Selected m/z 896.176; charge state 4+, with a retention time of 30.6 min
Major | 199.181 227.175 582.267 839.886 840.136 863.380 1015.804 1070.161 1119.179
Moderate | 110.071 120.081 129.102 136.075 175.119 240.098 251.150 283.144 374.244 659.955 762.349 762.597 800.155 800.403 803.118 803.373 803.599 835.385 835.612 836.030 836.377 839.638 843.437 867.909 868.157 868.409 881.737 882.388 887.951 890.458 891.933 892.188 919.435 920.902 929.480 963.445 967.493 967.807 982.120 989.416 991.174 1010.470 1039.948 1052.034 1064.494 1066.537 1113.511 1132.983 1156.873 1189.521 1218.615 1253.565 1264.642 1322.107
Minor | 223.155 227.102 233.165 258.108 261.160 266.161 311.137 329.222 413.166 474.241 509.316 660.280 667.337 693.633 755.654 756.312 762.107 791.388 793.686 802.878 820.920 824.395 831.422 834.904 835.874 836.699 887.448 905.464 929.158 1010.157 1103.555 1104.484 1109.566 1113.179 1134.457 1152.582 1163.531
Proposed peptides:
1. ILFYTGMIHKIGETHDGSTTTDWMEQERER (99%)
PTMs: none; Elemental formula: C155H237N43O51S2; Calculated mass: 3580.6715 Da; Matched intensity: 68%; Measured neutral mass: 3580.675 Da; Residues the ladder does not order: G6-M7, G17-T21, W23-E29
Assigned peaks: {"175.119": "y1", "1163.531": "y8", "582.267": "y8++", "863.380": "y14++", "920.902": "y15++", "989.416": "y16++", "659.955": "y16+++", "1039.948": "y17++", "693.633": "y17+++", "1104.484": "y18++", "1132.983": "y19++", "755.654": "y19+++", "1189.521": "y20++", "1253.565": "y21++", "1322.107": "y22++", "881.737": "y22+++", "919.435": "y23+++", "982.120": "y25+++", "1015.804": "y26+++", "1070.161": "y27+++", "1119.179": "y28+++", "839.638": "y28++++", "1156.873": "y29+++", "867.909": "y29++++", "227.175": "b2", "374.244": "b3", "1152.582": "b21++", "199.181": "a2", "891.933": "prec-NH3++++", "223.155": "int(IH-CO)", "233.165": "int(LF-CO)", "240.098": "int(EQ-H2O)", "251.150": "int(IH)", "258.108": "int(EQ)", "261.160": "int(LF)", "266.161": "int(HK)", "283.144": "int(FY-CO)", "311.137": "int(FY)", "110.071": "immonium H", "120.081": "immonium F", "136.075": "immonium Y", "839.886": "y28++++ 13C", "840.136": "y28++++ 13C2", "868.157": "y29++++ 13C", "868.409": "y29++++ 13C2", "892.188": "prec-NH3++++ 13C"}

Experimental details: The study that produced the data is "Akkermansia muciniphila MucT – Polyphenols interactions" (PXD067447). The sample comes from Akkermansia muciniphila ATCC BAA-835. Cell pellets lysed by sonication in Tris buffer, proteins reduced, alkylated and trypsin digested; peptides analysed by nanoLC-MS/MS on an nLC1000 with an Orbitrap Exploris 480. Experimental condition: strain: MucT (ATCC BAA-835); material: cells; medium: basal medium; treatment: vehicle control; time: 21 h. Enzyme: trypsin. How were the spectra acquired? On Orbitrap Exploris 480, using HCD.